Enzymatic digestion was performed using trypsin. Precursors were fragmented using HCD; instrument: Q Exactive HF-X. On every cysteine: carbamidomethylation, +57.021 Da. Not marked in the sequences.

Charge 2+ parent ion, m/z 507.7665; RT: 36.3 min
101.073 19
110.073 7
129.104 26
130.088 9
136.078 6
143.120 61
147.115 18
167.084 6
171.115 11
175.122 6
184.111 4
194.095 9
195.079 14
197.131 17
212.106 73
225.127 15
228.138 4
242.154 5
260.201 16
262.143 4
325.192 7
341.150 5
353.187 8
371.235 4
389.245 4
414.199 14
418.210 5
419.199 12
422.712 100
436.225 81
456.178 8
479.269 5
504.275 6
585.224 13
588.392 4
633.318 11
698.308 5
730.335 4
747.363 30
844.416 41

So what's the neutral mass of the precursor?
1013.518 Da, the result of (m/z minus 1.00728) times 2.

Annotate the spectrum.
- 147.115: y1
- 260.201: y2
- 389.245: y3
- 504.275: y4
- 633.318: y5
- 747.363: y6
- 844.416: y7
- 422.712: y7++
- 171.115: b2
- 129.104: y1-H2O
- 130.088: y1-NH3
- 371.235: y3-H2O
- 730.335: y6-NH3
- 414.199: y7-NH3++
- 143.120: a2
- 184.111: internal-PN-CO
- 212.106: internal-PN
- 325.192: internal-LPN
- 341.150: internal-PNE
- 456.178: internal-PNED
- 585.224: internal-PNEDE
- 698.308: internal-PNEDEL

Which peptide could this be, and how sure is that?
GLPNEDELK, confident

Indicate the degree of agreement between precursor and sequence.
That is an error of +15.3 ppm, since the calculated m/z is 507.7587.